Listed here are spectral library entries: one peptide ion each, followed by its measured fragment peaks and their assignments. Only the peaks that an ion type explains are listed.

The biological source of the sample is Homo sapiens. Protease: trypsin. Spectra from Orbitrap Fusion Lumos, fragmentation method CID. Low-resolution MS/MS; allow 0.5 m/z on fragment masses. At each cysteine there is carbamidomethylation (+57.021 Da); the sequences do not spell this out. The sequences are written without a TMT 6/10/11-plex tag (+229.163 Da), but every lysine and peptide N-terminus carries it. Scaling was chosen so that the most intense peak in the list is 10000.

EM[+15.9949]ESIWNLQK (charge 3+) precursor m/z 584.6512
BEGIN PEAKS
625.06;10000 (b8++)
504.35;4946 (y2)
376.28;3982 (y1)
568.48;2418 (b7++)
835.37;2249 (b5)
505.36;2056 (y2 13C)
579.07;1958 (precursor-H2O+++)
459.18;1221 (y5++)
511.41;1067 (b6++)
836.52;951 (b5 13C)
617.44;618 (y3)
1021.52;479 (b6)
377.09;478 (y1 13C)
1022.38;333 (b6 13C)
917.57;279 (y5)
END PEAKS
Conf.: 99%

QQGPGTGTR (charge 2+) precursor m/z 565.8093
BEGIN PEAKS
486.36;10000 (b2)
773.42;9666 (y8)
358.20;9566 (b1)
645.34;9097 (y7)
556.78;8556 (precursor-H2O++)
956.52;5270 (b8)
855.45;4918 (b7)
798.46;4740 (b6)
774.40;4701 (y8 13C)
697.38;4065 (b5)
330.30;3560 (a1)
END PEAKS
Conf.: 99%

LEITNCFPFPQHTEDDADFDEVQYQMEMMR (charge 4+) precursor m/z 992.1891
BEGIN PEAKS
1376.40;10000 (b21++)
1180.83;6923 (b18++)
1123.38;6489 (b17++)
1116.48;6378 (y8)
1254.36;6251 (b19++)
1426.01;5396 (b22++)
825.39;5183 (y6)
697.26;4121 (y5)
1117.47;3313 (y8 13C)
566.27;3141 (y4)
437.25;2884 (y3)
1311.88;2430 (b20++)
1090.66;2116 (b7-NH3)
826.34;1969 (y6 13C)
972.56;1878 (b14++)
1351.67;1796 (b9)
1087.82;1782 (b16++)
1571.52;1550 (b24++)
698.28;1522 (y5 13C)
960.46;1502 (b6)
971.42;1490 (y7-NH3)
1107.57;1456 (b7)
1352.67;1142 (b9 13C)
1030.26;1116 (b15++)
1215.51;1039 (y9)
1108.58;1021 (b7 13C)
1216.45;908 (y9 13C)
438.20;799 (y3 13C)
1430.21;773 (y23++)
306.19;766 (y2)
1099.45;738 (y8-NH3)
961.56;698 (b6 13C)
608.29;645 (y9++)
807.37;631 (y6-H2O)
988.37;531 (y7)
567.28;527 (y4 13C)
800.50;471 (b5)
END PEAKS
Conf.: 99%